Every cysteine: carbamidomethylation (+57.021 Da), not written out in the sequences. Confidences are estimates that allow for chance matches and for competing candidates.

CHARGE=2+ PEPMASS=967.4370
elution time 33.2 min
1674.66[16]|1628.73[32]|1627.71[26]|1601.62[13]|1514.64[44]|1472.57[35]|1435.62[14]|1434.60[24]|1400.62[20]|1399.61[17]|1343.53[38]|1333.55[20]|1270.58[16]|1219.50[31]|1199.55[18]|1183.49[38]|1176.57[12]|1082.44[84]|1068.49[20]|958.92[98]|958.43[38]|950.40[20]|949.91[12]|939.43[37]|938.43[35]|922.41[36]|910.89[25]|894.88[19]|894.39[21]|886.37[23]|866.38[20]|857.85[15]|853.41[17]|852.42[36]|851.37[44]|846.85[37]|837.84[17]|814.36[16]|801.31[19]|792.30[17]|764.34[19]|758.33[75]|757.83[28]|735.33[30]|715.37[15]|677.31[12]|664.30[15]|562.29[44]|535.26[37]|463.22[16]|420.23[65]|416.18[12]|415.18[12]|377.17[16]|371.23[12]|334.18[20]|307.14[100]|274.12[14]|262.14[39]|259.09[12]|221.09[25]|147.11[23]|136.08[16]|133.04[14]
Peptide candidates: {"IKEETNHSEMAEDLCK": "confident, 99%"}
Mods: only the fixed ones
Elemental formula: C78H128N22O31S2
Calculated monoisotopic mass: 1932.8557 Da
Mass error: +1.9 ppm
Explained intensity: 60%
Protein: DNA-binding protein Ikaros (IKZF1, Q13422)
Observed mass: 1932.859 Da
Peaks accounted for:
307.14 → y(2)
958.92 → p-17(2+)
1082.44 → y(9)
420.23 → y(3)
1514.64 → b(13)
958.43 → p-18(2+)
846.85 → y(14)(2+)
535.26 → y(4)
922.41 → b(8)-17
852.42 → b(7)
1628.73 → b(14) M+1
1219.50 → y(10)
735.33 → y(6)
757.83 → b(13)(2+)
1627.71 → b(14)
910.89 → y(15)(2+)
1434.60 → y(12)
147.11 → y(1)
894.39 → b(15)(2+)
1068.49 → b(9)
866.38 → y(7)
1400.62 → b(12) M+1
1333.55 → y(11)
1199.55 → b(10)
837.84 → y(14)-18(2+)
1399.61 → b(12)
1674.66 → y(14)-18
1270.58 → b(11)
814.36 → b(14)(2+)
664.30 → y(5)
715.37 → b(6)
274.12 → int LC
133.04 → C(cam) immonium
371.23 → b(3)
259.09 → int EE
Further peaks fit a co-eluting peptide: YGLEECTCASSDGKDDK, charge 2, m/z 967.89; its peaks: b(2) 221.09, y(2) 262.14, b(3) 334.18, y(3) 377.17, b(4) 463.22, y(5) 562.29, y(6) 677.31, y(7) 764.34, y(8) 851.37, y(11) 1183.49, y(13) 1472.57

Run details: Sample species: Homo sapiens. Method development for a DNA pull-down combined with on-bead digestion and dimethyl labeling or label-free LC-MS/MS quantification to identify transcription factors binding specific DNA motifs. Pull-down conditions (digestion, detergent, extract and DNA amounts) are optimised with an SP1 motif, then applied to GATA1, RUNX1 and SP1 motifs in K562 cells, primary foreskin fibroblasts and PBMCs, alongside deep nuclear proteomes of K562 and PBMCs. Fragment ions were generated by HCD.